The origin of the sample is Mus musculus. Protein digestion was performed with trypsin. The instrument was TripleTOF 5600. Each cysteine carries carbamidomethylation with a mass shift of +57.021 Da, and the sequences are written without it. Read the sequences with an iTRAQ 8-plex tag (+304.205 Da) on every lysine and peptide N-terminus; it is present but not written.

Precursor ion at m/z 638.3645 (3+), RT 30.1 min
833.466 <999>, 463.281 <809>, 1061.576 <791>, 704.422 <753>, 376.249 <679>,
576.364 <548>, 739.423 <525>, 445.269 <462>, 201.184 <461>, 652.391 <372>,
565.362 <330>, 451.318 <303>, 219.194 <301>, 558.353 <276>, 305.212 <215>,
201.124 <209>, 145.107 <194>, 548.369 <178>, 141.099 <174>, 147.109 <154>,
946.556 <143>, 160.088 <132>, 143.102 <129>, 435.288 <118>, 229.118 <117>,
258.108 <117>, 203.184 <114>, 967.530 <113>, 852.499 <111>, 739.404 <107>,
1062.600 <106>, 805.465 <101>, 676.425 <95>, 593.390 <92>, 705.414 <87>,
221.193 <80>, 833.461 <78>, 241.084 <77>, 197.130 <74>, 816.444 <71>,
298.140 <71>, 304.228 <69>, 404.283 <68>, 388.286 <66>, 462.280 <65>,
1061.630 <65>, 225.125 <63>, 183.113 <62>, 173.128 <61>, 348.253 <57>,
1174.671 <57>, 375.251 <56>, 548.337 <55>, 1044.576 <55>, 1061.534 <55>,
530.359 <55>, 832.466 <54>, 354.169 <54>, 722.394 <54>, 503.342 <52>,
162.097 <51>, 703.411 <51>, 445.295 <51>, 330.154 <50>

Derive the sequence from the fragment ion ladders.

The neutral mass of the precursor (m/z 638.3645, 3+) is 1912.072 Da.

y-ion ladder, read starting at the C-terminus, from H2O plus a proton (19.018):
y1 451.318: +432.300 = K(+304.21)
y2 565.362: +114.044 = N
y3 652.391: +87.029 = S
y4 739.423: +87.032 = S
y6 967.530: +228.107 = a gap that could be D + L/I, or E + V, or M + P
Last y ion to whole peptide (MH+): 945.55 = a gap that this step does not resolve

Beginning at a proton (1.007), read the b ions from the N-terminus:
b1 376.249: +375.242 = A with the terminal +304.21
b2 463.281: +87.032 = S
b3 576.364: +113.083 = L/I
b4 704.422: +128.058 = Q
b5 833.466: +129.044 = E
b6 946.556: +113.090 = L/I
b7 1061.576: +115.020 = D

Joining the ladders at b 1061.576 and y 739.423: 113.09 = L/I

We match the spectrum to ASLQELDLSSNK, calculated mass 1912.073 Da. Telling L from I takes more than these masses.

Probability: 0.99
Ion assignments:
- 833.47: b5
- 463.28: b2
- 1061.58: b7
- 704.42: b4
- 376.25: b1
- 576.36: b3
- 739.42: y4
- 445.27: b2-H2O
- 652.39: y3
- 565.36: y2
- 451.32: y1
- 558.35: b3-H2O
- 305.21: cleaved tag
- 201.12: internal SL
- 548.37: a3
- 946.56: b6
- 435.29: a2
- 229.12: internal LD
- 258.11: internal QE
- 967.53: y6
- 1062.60: y7-H2O
- 805.47: a5
- 676.43: a4
- 816.44: b5-NH3
- 183.11: internal SL-H2O
- 173.13: internal SL-CO
- 348.25: a1
- 548.34: y2-NH3
- 722.39: y4-NH3